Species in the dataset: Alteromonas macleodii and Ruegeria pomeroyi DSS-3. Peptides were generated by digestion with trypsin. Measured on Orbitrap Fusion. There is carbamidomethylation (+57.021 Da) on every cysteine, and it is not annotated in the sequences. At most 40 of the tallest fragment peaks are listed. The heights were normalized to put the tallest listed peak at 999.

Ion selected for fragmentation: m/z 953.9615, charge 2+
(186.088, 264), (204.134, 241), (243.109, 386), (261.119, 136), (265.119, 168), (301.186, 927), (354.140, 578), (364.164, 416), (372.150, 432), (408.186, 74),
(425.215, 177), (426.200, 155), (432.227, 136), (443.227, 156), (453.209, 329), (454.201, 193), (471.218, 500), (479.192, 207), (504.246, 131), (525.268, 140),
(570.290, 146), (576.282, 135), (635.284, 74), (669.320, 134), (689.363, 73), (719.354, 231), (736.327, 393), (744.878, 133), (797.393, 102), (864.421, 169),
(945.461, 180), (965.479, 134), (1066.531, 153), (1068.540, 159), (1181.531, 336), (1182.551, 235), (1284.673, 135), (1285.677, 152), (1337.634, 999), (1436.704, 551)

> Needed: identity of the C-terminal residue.
Lysine (K)

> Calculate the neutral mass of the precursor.
Mass (neutral) 1905.908 Da, computed as (m/z − 1.00728) × 2.

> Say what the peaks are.
| m/z | ion |
|---|---|
| 186.088 | int. GQ |
| 204.134 | y2 |
| 243.109 | int. GGQ |
| 354.140 | b4-18 |
| 364.164 | y3 |
| 372.150 | b4 |
| 443.227 | a5 |
| 453.209 | b5-18 |
| 471.218 | b5 |
| 479.192 | y4 |
| 570.290 | b6 |
| 669.320 | y13^2 |
| 736.327 | y7 |
| 864.421 | y8 |
| 965.479 | y9 |
| 1337.634 | y13 |
| 1436.704 | y14 |

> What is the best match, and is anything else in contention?
EGGQVVGVDTTKGSIDCGK
Certainty: very strong

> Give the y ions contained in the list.
y2, y3, y4, y7, y8, y9, y13 and y14.

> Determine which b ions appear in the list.
b4, b5 and b6.

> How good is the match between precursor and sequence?
Calculated m/z 953.9624 implies an error of -0.9 ppm.

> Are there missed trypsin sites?
1: after K12.